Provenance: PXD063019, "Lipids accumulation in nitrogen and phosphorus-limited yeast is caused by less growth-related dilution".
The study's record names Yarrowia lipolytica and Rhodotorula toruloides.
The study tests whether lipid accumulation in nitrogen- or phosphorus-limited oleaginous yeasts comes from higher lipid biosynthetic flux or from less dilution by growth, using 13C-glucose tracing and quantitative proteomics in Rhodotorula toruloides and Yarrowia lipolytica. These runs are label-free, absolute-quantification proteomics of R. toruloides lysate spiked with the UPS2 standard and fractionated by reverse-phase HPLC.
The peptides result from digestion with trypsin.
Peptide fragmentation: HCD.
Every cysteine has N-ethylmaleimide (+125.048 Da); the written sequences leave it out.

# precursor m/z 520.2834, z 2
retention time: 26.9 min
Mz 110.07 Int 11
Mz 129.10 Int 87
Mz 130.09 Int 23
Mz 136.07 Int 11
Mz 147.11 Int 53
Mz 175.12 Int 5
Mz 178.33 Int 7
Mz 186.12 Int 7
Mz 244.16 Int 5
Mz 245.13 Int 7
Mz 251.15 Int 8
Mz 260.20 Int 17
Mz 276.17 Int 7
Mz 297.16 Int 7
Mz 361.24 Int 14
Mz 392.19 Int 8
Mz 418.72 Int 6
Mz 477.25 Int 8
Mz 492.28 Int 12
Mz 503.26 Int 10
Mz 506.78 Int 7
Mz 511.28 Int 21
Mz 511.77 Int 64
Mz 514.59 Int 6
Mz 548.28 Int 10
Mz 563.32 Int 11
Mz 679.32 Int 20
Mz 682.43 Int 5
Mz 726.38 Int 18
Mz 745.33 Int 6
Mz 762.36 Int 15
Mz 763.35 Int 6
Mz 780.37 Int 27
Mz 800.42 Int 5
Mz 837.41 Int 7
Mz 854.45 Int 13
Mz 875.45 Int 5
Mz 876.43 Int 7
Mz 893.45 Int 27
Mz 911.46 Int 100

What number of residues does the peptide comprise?
It contains 9 residues.

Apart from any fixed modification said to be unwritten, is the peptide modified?
No, nothing to report.

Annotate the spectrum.
y1	147.11
y2	260.20
y3	361.24
y4	492.28
y5	563.32
y6	726.38
y7	854.45
y8	911.46
b2	186.12
b4	477.25
b5	548.28
b6	679.32
b7	780.37
b8	893.45
y1-H2O	129.10
y1-NH3	130.09
y7-NH3	837.41
y7-H2O^2+	418.72
b3-NH3	297.16
b7-H2O	762.36
b7-NH3	763.35
b8-H2O	875.45
b8-NH3	876.43
precursor-H2O^2+	511.28
precursor-NH3^2+	511.77
immonium Y	136.07

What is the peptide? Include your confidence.
1. KGQYAMTLK (almost certain)

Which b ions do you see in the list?
b2, b4, b5, b6, b7 and b8.